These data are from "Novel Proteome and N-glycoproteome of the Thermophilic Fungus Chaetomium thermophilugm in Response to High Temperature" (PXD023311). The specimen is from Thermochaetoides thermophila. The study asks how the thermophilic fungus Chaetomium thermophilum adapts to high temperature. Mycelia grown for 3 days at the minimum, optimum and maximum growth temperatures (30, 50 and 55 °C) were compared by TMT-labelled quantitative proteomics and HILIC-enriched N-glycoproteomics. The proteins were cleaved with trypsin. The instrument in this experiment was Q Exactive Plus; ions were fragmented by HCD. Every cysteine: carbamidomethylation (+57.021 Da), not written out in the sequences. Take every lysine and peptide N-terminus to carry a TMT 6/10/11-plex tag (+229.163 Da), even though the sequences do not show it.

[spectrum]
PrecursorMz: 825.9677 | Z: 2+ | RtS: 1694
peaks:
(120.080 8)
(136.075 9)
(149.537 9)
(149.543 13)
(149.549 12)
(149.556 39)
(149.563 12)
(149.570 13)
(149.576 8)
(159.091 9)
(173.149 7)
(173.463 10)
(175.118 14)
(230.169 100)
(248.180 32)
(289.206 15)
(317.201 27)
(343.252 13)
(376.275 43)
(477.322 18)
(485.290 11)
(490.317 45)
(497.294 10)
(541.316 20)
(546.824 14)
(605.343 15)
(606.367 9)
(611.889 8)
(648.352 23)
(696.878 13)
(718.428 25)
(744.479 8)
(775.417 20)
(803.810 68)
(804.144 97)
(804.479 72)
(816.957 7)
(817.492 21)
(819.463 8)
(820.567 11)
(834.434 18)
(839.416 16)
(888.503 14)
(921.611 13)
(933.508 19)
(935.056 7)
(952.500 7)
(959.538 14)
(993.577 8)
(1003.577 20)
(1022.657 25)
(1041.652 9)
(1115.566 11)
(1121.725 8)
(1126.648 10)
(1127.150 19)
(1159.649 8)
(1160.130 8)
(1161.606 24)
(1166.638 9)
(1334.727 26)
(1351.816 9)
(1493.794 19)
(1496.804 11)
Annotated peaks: y1 376.28, y2 490.32, y3 605.34, y4 718.43, y5 817.49, y6 1003.58, y7 1166.64, y9 1334.73, b1 317.20, b3 485.29, b4 648.35, b5 834.43, b6 933.51, b8 1161.61, a1 289.21, precursor-H2O++ 816.96, imm. Y 136.08, imm. W 159.09, intact tag 230.17
Shortlist:
1. SPAYWVLDNK	0.99
PTMs: only the fixed ones
Chemical formula: C72[13C]8H121N15[15N]2O20
Calculated mass: 1649.9183 Da
Matched intensity: 37%
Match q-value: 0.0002
Taxon: Chaetomium thermophilum